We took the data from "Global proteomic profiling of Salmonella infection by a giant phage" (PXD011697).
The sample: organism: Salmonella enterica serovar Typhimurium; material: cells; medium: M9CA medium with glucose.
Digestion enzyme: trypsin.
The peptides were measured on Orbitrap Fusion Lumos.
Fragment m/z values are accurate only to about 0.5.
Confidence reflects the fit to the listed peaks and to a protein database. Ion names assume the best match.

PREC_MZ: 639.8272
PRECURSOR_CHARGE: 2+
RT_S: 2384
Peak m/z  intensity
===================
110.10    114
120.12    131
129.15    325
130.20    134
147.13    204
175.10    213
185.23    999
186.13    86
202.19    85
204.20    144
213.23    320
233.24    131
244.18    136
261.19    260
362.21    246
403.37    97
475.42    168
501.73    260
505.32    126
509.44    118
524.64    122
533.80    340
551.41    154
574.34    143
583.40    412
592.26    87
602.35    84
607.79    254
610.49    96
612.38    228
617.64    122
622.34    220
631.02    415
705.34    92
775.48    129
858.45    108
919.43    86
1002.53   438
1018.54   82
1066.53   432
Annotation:
* 147.13 = y1
* 204.20 = y2
* 261.19 = y3
* 362.21 = y4
* 475.42 = y5
* 612.38 = y6
* 775.48 = y7
* 505.32 = y9^2
* 1066.53 = y10
* 533.80 = y10^2
* 583.40 = y11^2
* 213.23 = b2
* 1018.54 = b9
* 129.15 = y1-H2O
* 244.18 = y3-NH3
* 574.34 = y11-H2O^2
* 185.23 = a2
* 631.02 = parent-H2O^2
* 110.10 = H immonium
Sequence: IVGSM[+15.9949]YHLTGGK (prob. 99%)
PTMs: oxidation on M5
Formula: C56H91N15O17S
Share of listed intensity explained: 63%